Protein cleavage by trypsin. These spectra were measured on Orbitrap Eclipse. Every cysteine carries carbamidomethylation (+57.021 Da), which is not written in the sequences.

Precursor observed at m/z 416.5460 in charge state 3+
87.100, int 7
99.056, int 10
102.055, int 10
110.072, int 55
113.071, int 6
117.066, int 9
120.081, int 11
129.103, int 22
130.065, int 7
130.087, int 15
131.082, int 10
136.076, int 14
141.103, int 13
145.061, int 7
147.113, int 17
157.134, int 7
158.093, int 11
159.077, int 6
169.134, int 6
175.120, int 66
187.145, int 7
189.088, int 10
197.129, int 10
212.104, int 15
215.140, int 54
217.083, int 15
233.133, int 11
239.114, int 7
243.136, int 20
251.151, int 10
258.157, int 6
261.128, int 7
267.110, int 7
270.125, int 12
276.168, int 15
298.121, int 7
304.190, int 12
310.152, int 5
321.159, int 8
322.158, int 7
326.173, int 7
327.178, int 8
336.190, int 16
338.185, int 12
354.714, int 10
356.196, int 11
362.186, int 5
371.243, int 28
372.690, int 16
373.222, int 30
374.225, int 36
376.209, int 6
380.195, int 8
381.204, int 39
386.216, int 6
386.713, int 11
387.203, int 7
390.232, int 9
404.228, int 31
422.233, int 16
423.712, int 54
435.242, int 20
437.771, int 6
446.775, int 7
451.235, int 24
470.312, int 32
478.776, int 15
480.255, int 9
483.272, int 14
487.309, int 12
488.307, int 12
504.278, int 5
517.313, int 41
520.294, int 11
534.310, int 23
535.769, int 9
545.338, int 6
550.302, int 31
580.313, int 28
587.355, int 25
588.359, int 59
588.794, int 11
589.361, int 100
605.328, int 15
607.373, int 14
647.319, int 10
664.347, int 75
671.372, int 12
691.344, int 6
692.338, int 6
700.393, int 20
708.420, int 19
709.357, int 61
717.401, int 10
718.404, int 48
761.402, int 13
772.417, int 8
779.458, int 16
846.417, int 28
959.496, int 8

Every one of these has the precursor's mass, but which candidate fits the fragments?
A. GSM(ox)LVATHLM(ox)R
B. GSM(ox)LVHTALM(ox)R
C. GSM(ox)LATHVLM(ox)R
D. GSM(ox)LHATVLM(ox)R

Chosen: C (GSM(ox)LATHVLM(ox)R). In terms of matched b and y ions, the counts are 7 for A, 8 for B, 11 for C and 7 for D.

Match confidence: very strong, 99%
Fragment annotation: [(175.120, "y1"), (322.158, "y2"), (435.242, "y3"), (534.310, "y4"), (671.372, "y5"), (336.190, "y5(2+)"), (772.417, "y6"), (386.713, "y6(2+)"), (422.233, "y7(2+)"), (478.776, "y8(2+)"), (145.061, "b2"), (158.093, "y1-17"), (258.157, "y2-64"), (371.243, "y3-64"), (470.312, "y4-64"), (607.373, "y5-64"), (304.190, "y5-64(2+)"), (708.420, "y6-64"), (354.714, "y6-64(2+)"), (779.458, "y7-64"), (390.232, "y7-64(2+)"), (446.775, "y8-64(2+)"), (117.066, "a2"), (110.072, "imm. H")]
Another precursor seems to contribute: ASELHEEIYR, 3+, precursor 416.21. Ions: b2 159.077, y2 338.185, y4 580.313, y5 709.357, y6 846.417, y7 959.496